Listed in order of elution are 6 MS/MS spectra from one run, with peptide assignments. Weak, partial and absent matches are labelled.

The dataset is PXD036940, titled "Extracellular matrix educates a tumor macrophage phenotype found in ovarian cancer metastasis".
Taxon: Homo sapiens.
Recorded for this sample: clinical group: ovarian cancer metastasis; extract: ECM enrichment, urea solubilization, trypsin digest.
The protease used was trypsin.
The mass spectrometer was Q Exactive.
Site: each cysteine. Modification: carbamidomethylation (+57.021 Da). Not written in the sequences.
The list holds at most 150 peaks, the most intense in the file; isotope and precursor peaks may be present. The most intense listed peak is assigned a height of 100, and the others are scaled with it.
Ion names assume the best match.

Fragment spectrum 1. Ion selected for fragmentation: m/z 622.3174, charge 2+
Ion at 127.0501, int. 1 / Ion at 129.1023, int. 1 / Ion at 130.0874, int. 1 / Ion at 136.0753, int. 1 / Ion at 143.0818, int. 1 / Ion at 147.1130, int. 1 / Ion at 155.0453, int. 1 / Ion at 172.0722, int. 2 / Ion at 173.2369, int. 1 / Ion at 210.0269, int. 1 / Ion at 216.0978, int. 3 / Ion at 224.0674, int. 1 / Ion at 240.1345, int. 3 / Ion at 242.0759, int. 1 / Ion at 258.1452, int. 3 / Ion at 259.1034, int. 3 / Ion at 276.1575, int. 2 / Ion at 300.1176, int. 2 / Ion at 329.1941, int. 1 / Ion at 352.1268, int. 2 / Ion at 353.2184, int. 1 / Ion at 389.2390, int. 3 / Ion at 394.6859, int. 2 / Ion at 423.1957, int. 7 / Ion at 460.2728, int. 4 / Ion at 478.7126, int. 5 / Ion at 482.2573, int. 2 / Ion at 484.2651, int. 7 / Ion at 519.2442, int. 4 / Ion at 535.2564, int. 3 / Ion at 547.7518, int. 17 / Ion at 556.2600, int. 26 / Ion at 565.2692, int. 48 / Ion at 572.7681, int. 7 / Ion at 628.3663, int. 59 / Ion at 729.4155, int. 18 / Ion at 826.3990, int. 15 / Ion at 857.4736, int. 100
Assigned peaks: y1+ +K 147.1130 | y2+ +E 276.1575 | y3+ +I 389.2390 | y4+ +A 460.2728 | y6+ +PA 628.3663 | y7+ +T 729.4155 | y9+ +GA 857.4736 | b2+ +GN 172.0722 | b3+ +S 259.1034 | y1-H2O+ 129.1023 | y1-NH3+ 130.0874 | y2-H2O+ 258.1452 | y10-H2O++ 484.2651 | b2-NH3+ 155.0453 | b3-NH3+ 242.0759 | int AA 143.0818 | int SQ 216.0978 | int PAA 240.1345 | int PAAI 353.2184
Best match: GNSQGATPAAIEK [confident]
Error: -0.1 ppm
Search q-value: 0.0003
Source protein: Collagen alpha-1(VI) chain (COL6A1, P12109)
Protein positions: 945-957
Taxon: Homo sapiens

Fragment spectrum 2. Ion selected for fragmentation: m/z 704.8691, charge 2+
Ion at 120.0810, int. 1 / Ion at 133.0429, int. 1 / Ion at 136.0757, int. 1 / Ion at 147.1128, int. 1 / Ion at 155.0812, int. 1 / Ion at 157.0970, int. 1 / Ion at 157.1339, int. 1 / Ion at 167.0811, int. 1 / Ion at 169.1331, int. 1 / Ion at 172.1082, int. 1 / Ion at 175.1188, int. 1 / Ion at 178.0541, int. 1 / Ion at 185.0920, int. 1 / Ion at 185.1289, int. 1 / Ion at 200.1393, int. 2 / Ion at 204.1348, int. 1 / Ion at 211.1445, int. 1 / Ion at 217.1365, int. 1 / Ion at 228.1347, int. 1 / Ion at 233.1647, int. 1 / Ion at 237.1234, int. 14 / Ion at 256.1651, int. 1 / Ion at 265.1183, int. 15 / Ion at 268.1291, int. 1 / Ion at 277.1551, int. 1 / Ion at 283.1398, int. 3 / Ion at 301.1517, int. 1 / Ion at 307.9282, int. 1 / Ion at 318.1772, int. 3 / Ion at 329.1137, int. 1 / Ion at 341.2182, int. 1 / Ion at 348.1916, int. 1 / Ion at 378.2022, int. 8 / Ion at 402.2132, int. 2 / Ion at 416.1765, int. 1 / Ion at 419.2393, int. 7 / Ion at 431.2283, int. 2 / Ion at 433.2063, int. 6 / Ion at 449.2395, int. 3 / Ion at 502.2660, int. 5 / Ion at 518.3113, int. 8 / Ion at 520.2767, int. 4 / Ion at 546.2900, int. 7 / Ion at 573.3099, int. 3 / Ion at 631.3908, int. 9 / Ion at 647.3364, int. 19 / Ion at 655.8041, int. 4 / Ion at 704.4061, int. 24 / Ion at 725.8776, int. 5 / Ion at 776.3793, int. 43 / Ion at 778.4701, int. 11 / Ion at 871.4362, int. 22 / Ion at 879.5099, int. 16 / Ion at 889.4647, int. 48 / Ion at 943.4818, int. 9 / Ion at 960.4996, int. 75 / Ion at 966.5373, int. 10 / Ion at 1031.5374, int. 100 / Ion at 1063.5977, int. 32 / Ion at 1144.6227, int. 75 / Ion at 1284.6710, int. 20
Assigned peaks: y1+ +K 147.1128 | y2+ +G 204.1348 | y3+ +N 318.1772 | y4+ +D 433.2063 | y5+ +L 546.2900 | y6+ +T 647.3364 | y7+ +E 776.3793 | y8+ +L 889.4647 | y9+ +A 960.4996 | y10+ +A 1031.5374 | y11+ +L 1144.6227 | b2+ +TY 265.1183 | b3+ +L 378.2022 | b4+ +A 449.2395 | b5+ +A 520.2767 | y3-NH3+ 301.1517 | y4-NH3+ 416.1765 | y9-NH3+ 943.4818 | b4-H2O+ 431.2283 | b5-H2O+ 502.2660 | a2+ 237.1234 | int LA-CO 157.1339 | int LA 185.1289 | int LAA 256.1651 | int YL 277.1551 | int YLA 348.1916 | imm(Y) 136.0757
Best match: TYLAALETLDNGK [confident]
Error: -0.6 ppm
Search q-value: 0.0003
Source protein: Aldehyde dehydrogenase, mitochondrial (ALDH2, P05091)
Protein positions: 117-129
Taxon: Homo sapiens

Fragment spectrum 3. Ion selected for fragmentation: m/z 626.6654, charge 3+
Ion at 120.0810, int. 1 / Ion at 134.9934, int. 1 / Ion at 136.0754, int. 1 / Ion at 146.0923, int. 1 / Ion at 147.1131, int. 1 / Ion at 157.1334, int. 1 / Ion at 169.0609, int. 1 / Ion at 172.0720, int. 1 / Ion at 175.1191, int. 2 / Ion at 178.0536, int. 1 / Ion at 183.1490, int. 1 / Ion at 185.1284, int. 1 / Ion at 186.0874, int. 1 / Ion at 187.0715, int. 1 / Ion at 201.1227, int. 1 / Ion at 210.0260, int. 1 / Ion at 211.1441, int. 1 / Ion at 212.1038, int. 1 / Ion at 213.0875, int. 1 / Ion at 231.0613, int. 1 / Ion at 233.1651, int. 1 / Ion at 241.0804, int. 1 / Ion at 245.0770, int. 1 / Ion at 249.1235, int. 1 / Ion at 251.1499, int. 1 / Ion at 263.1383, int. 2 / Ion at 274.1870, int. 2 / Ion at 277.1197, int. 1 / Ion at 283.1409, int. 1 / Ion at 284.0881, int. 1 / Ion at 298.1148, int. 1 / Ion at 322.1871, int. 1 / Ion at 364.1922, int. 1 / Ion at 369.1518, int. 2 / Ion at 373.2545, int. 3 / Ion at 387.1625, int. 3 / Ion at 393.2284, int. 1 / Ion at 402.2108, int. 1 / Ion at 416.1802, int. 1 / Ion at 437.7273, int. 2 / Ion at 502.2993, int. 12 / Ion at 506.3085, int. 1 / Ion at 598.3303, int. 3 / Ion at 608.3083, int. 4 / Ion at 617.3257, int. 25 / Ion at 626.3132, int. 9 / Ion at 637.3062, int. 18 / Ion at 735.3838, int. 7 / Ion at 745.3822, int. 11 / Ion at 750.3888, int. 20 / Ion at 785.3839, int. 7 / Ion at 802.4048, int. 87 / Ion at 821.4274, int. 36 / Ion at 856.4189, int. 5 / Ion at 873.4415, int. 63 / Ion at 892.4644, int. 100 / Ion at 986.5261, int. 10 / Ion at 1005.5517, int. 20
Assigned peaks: y1+ +R 175.1191 | y2+ +V 274.1870 | y3+ +V 373.2545 | y4+ +E 502.2993 | y5+ +D 617.3257 | y6+ +Q 745.3822 | y7+ +G 802.4048 | y8+ +A 873.4415 | y9+ +L 986.5261 | b4+ 387.1625 | b6+ +LH 637.3062 | b7+ +I 750.3888 | b8+ +A 821.4274 | b9+ +A 892.4644 | b10+ +L 1005.5517 | y6-H2O++ 364.1922 | y7-NH3+ 785.3839 | y8-NH3+ 856.4189 | b3-H2O+ 298.1148 | b4-H2O+ 369.1518 | b8-H2O++ 402.2108 | b9-H2O++ 437.7273 | int AL-CO 157.1334 | int AL 185.1284 | int GQ 186.0874 | int DE 245.0770 | int LH 251.1499 | int ALH 322.1871
Best match: [Carbamyl]-GNTALHIAALAGQDEVVR [fairly confident]
Error: -0.6 ppm
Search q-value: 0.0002
Source protein: Ankyrin-1 (ANK1, P16157)
Protein positions: 78-95
Taxon: Homo sapiens

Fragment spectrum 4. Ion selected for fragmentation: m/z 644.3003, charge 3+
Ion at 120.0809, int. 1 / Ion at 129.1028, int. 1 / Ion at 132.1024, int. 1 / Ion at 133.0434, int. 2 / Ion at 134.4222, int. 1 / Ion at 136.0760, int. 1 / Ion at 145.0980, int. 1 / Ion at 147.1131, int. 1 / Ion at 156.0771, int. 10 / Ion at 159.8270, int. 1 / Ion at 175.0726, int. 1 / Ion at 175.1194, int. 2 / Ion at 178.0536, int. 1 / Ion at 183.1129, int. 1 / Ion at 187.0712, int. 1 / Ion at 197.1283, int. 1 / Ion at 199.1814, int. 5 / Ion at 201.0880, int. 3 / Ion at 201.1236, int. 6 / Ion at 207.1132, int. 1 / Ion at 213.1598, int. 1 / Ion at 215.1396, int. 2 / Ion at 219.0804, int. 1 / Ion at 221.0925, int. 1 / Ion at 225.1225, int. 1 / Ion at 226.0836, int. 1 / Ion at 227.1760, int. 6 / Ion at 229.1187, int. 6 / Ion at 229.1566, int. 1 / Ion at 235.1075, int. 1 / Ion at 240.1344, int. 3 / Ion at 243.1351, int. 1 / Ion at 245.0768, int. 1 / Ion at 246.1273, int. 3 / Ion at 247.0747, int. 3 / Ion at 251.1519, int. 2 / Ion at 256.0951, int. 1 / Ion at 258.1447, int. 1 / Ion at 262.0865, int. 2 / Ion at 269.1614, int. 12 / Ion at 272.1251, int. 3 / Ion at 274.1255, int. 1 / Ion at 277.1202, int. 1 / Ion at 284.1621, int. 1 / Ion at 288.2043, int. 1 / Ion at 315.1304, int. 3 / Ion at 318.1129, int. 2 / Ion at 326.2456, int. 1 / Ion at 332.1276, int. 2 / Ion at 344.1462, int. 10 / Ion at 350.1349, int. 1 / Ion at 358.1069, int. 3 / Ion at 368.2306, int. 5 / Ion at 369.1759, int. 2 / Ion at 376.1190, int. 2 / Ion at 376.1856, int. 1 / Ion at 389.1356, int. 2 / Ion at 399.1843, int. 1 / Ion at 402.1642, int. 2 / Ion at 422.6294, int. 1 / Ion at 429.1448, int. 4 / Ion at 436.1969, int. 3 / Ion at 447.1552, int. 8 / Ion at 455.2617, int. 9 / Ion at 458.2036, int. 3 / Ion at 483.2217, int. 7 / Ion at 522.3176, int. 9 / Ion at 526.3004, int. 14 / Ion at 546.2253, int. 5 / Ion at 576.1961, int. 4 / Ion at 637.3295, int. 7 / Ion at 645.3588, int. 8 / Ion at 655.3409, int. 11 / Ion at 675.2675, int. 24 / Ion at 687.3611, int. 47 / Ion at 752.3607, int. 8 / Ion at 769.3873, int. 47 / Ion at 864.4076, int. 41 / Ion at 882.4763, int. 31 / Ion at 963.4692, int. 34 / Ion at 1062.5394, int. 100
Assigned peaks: y1+ +H 156.0771 | y2+ +L 269.1614 | y3+ +V 368.2306 | y4+ +S 455.2617 | y5+ +A 526.3004 | y6+ +E 655.3409 | y7+ +N 769.3873 | y8+ +L 882.4763 | b2+ +VE 229.1187 | b3+ +D 344.1462 | b5+ +MA 546.2253 | b6+ +E 675.2675 | y2-H2O+ 251.1519 | y6-H2O+ 637.3295 | y7-NH3+ 752.3607 | a2+ 201.1236 | int ASV-H2O 240.1344 | int ASV 258.1447 | int NEA 315.1304 | int DMA 318.1129 | int MAE 332.1276 | int EDM-H2O 358.1069 | int EDM 376.1190 | int NEAS 402.1642 | int EDMA 447.1552 | imm(C(cam)) 133.0434
Best match: VEDMAELTCLNEASVLH [confident]
Error: -1.1 ppm
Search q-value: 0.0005

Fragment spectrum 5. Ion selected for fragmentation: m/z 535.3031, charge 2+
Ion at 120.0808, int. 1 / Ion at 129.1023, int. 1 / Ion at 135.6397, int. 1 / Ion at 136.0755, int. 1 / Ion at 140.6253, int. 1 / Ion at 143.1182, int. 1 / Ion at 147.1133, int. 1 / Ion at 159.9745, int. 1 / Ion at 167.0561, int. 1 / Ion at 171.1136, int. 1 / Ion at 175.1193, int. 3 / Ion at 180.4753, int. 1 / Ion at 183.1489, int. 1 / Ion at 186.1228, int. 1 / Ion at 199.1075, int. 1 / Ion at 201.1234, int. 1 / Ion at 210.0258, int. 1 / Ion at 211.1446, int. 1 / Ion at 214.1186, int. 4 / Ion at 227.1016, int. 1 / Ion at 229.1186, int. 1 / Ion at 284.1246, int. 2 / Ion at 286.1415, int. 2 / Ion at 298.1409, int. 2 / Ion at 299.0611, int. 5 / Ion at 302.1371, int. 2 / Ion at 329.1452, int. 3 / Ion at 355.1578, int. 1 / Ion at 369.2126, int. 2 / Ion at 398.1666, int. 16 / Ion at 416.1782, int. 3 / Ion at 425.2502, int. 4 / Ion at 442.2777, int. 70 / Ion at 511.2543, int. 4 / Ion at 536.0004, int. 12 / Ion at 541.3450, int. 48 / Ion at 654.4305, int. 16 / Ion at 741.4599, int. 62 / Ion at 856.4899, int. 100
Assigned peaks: y1+ +R 175.1193 | y4+ +PIG 442.2777 | y5+ +V 541.3450 | y6+ +L 654.4305 | y7+ +S 741.4599 | y8+ +D 856.4899 | b2+ +[Carbamyl]-AV 214.1186 | b3+ +D 329.1452 | b4+ +S 416.1782 | y4-NH3+ 425.2502 | b4-H2O+ 398.1666 | b5-H2O+ 511.2543 | a2+ 186.1228 | int IG-CO 143.1182 | int IG 171.1136 | int PI-CO 183.1489 | int SL 201.1234 | int PI 211.1446 | int VDS-H2O 284.1246 | int VDS 302.1371
Best match: [Carbamyl]-AVDSLVPIGR [fairly confident]
Error: -1.0 ppm
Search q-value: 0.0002
Source protein: ATP synthase F(1) complex subunit alpha, mitochondrial (ATP5F1A, P25705)
Protein positions: 195-204
Taxon: Homo sapiens

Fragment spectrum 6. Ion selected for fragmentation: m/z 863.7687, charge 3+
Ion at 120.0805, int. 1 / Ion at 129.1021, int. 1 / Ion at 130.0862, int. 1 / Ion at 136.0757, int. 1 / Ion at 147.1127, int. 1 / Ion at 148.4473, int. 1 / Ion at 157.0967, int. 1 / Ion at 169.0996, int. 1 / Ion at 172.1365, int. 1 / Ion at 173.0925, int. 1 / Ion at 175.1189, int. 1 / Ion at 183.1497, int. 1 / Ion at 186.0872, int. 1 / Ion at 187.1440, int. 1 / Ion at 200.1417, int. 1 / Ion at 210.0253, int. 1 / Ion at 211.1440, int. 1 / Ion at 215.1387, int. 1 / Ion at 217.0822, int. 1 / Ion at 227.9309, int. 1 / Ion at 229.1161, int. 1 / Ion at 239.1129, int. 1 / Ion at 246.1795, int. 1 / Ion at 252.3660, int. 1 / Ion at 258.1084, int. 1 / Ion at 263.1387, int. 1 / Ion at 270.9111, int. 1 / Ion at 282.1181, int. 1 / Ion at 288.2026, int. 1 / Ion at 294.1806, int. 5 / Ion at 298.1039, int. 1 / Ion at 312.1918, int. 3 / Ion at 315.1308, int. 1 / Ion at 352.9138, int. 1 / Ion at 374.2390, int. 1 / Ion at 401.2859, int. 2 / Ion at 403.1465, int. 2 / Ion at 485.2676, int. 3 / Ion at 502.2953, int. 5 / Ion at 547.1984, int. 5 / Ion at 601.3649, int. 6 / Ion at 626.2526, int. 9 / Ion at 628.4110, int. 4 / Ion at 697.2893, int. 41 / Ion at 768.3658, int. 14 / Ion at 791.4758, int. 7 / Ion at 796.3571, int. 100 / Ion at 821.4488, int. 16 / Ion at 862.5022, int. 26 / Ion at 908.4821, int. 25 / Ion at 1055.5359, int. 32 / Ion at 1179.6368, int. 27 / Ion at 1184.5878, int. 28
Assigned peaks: y1+ +K 147.1127 | y2+ +V 246.1795 | y3+ +Q 374.2390 | y4+ +Q 502.2953 | y5+ +V 601.3649 | y7+ +GY 821.4488 | y8+ +S 908.4821 | y9+ +F 1055.5359 | y10+ +E 1184.5878 | b2+ +[Carbamyl]-TH 282.1181 | b5+ +TQD 626.2526 | b6+ +A 697.2893 | b7+ +V 796.3571 | y1-H2O+ 129.1021 | y1-NH3+ 130.0862 | y4-NH3+ 485.2676 | a7+ 768.3658 | int PL-CO 183.1497 | int GQ 186.0872 | int LT-CO 187.1440 | int PL 211.1440 | int LT 215.1387 | int HT 239.1129 | int QE 258.1084 | int YV 263.1387 | int PLT-H2O 294.1806 | int PLT 312.1918 | int QDA 315.1308 | imm(F) 120.0805 | imm(Y) 136.0757
Best match: [Carbamyl]-THTQDAVPLTLGQEFSGYVQQVK [tentative]